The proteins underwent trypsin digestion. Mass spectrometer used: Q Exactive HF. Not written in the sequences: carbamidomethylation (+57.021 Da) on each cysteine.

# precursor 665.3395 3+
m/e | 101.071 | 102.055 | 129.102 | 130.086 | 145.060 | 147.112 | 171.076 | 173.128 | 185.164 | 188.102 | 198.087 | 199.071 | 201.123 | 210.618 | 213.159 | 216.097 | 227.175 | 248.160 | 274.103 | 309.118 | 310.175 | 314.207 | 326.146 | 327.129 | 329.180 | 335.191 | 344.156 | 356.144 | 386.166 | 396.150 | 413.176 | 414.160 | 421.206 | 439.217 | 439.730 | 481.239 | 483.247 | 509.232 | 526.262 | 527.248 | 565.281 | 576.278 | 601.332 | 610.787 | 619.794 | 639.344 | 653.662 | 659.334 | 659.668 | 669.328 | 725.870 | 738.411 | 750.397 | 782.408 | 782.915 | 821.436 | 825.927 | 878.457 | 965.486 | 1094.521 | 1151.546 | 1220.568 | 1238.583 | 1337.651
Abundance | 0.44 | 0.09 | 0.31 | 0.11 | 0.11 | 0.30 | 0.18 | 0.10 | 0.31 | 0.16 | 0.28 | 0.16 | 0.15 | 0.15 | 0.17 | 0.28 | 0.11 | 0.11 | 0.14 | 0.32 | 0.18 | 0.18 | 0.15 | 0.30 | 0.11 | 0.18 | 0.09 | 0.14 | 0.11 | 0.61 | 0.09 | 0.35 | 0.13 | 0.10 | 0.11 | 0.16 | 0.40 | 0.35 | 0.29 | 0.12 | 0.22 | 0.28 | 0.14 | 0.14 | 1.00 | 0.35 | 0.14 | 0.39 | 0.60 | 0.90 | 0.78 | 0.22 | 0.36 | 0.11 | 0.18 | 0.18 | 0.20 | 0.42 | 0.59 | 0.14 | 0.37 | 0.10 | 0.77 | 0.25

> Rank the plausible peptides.
QSQSIIVSGESGAGKTESTK
Probability: 99%
Alternative assignments: none found

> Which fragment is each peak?
m/z 101.071: a1
m/z 102.055: immonium E
m/z 129.102: y1-H2O
m/z 130.086: y1-NH3
m/z 145.060: internal SG
m/z 147.112: y1
m/z 173.128: internal SI-CO
m/z 185.164: internal IV-CO
m/z 188.102: a2
m/z 198.087: b2-H2O
m/z 199.071: b2-NH3
m/z 201.123: internal SI
m/z 213.159: internal IV
m/z 216.097: b2
m/z 227.175: internal II
m/z 248.160: y2
m/z 274.103: internal SGE
m/z 314.207: internal SII
m/z 326.146: b3-H2O
m/z 327.129: b3-NH3
m/z 329.180: internal QSI
m/z 335.191: y3
m/z 344.156: b3
m/z 413.176: b4-H2O
m/z 414.160: b4-NH3
m/z 439.730: y9++
m/z 483.247: y10++
m/z 526.262: b5-H2O
m/z 527.248: b5-NH3
m/z 565.281: y5
m/z 576.278: y12++
m/z 610.787: y13-H2O++
m/z 619.794: y13++
m/z 639.344: b6-H2O
m/z 659.334: prec-H2O+++
m/z 659.668: prec-NH3+++
m/z 669.328: y14++
m/z 725.870: y15++
m/z 738.411: b7-H2O
m/z 750.397: y7
m/z 782.408: y16++
m/z 782.915: y16++ 13C
m/z 821.436: y8
m/z 825.927: y17++
m/z 878.457: y9
m/z 965.486: y10
m/z 1094.521: y11
m/z 1151.546: y12
m/z 1220.568: y13-H2O
m/z 1238.583: y13
m/z 1337.651: y14